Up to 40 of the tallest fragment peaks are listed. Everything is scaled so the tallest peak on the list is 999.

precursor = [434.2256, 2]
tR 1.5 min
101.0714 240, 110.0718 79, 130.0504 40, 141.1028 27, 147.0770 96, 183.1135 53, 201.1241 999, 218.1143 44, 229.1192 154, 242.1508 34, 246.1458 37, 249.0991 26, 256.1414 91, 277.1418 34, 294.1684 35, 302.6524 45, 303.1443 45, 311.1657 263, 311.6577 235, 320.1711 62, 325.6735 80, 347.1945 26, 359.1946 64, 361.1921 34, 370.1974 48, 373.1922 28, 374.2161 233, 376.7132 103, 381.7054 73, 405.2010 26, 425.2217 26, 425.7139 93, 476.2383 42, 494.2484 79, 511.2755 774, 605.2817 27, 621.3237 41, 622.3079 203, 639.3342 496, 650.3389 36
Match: DLQHRAQ
Estimated confidence: almost certain
Could also be: none in contention
Mods: none | Formula: C35H58N14O12 | Precursor error: +0.9 ppm | Matched intensity: 82% | Bonds covered: 6 of 6 | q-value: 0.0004 | Protein match: Basement membrane-specific heparan sulfate proteoglycan core protein (HSPG2, P98160) | Residues: 4375-4381 | Species: Homo sapiens | Order not fixed by the main ion series: none
Explained peaks:
101.0714 imm Q
110.0718 imm H
130.0504 y1-NH3
147.0770 y1
201.1241 a2
218.1143 y2
229.1192 b2
242.1508 int LQ
256.1414 y4(2+)
294.1684 int HR
311.6577 y5-NH3(2+)
320.1711 y5(2+)
325.6735 b5(2+)
361.1921 b6(2+)
374.2161 y3
376.7132 y6(2+)
425.2217 prec-H2O(2+)
425.7139 prec-NH3(2+)
494.2484 y4-NH3
511.2755 y4
622.3079 y5-NH3
639.3342 y5
650.3389 b5

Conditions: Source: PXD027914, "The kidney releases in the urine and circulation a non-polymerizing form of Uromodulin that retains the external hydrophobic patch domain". Organism(s): Homo sapiens. Cleaved with chymotrypsin. Fragmentation technique: HCD.